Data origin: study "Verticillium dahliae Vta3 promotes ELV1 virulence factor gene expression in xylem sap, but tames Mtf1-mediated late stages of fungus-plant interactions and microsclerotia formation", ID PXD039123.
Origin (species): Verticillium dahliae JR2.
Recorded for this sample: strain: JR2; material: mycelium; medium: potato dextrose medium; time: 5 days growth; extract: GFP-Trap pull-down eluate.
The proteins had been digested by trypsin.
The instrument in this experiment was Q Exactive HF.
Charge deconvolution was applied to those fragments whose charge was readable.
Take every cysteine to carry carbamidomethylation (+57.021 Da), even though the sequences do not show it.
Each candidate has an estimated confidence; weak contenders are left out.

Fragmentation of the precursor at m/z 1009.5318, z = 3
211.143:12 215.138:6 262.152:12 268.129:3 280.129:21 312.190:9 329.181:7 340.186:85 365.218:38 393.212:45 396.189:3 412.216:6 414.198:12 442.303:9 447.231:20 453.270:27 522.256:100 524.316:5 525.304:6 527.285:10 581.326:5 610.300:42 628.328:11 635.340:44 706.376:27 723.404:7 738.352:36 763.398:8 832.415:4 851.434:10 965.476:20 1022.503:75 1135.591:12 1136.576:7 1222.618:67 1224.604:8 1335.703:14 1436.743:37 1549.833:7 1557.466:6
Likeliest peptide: (pyro)-QAPIELAGSLTPTSQLTISLGNIQYGQSR [high]
Mods: cyclisation to pyroglutamate on the N-terminus | Formula: C132H216N36O45 | Precursor error: +0.5 ppm | Bonds covered: 18 of 28 | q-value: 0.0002 | Precursor neutral mass: 3025.574 Da | Stretches of unproven order: Q1-P3, S9-Q15, G26-Q27, S28-R29
Labelled peaks:
211.143 12 internal PI
215.138 6 internal LT
262.152 12 y2
268.129 3 n/a
280.129 21 b3
312.190 9 internal LTP
329.181 7 internal SQL
340.186 85 internal PIE
365.218 38 a4
393.212 45 b4
396.189 3 n/a
412.216 6 n/a
414.198 12 internal PTSQ
442.303 9 n/a
447.231 20 y4
453.270 27 internal PIEL
522.256 100 b5
524.316 5 n/a
525.304 6 n/a
527.285 10 internal PTSQL
581.326 5 internal PIELAG
610.300 42 y5
628.328 11 internal PTSQLT
635.340 44 b6
706.376 27 b7
723.404 7 n/a
738.352 36 y6
763.398 8 b8
832.415 4 b9-18
851.434 10 y7
965.476 20 y8
1022.503 75 y9
1135.591 12 y10
1136.576 7 n/a
1222.618 67 y11
1224.604 8 n/a
1335.703 14 y12
1436.743 37 y13
1549.833 7 y14
1557.466 6 n/a